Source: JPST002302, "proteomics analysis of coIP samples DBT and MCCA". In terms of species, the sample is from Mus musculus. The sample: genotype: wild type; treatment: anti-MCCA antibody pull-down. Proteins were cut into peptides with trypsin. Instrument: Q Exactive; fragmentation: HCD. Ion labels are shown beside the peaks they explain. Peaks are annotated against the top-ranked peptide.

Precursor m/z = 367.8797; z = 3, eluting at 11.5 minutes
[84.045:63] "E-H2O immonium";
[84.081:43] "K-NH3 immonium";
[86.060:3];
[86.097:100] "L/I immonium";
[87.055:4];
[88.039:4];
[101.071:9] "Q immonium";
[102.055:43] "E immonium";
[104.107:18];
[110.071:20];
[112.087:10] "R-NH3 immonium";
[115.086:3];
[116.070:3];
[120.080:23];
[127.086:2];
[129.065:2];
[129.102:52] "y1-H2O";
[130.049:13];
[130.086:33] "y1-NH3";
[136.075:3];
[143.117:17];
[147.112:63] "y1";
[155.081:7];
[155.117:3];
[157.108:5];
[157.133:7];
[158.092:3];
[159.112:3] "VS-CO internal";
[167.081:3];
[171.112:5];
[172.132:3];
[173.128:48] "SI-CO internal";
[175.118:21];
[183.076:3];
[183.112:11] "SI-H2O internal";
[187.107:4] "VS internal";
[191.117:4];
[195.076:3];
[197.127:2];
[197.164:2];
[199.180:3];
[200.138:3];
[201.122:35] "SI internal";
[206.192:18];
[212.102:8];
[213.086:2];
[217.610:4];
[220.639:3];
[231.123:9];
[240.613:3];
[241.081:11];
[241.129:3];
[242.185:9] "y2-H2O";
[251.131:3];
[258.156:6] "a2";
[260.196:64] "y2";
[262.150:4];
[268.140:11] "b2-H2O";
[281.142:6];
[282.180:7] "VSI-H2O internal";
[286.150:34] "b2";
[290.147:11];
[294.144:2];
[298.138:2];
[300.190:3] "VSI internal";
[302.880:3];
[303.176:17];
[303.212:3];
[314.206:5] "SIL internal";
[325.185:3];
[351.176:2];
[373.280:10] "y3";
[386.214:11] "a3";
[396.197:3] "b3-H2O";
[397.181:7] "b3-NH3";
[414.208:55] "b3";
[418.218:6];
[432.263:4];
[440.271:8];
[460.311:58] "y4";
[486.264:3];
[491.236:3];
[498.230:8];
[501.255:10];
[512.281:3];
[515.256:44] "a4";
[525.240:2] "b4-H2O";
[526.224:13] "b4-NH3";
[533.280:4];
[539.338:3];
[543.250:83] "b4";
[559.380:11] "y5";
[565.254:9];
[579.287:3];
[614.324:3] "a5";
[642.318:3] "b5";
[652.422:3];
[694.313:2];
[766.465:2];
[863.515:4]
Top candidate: REQEVSILK (0.95); alternatively REQEVTVLK (0.05)
Different peptides fit this precursor.
PTMs: none | Error: -1.5 ppm | Explained intensity: 71% | Bonds covered: 7 of 8 | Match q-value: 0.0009 | Taxon: Mus musculus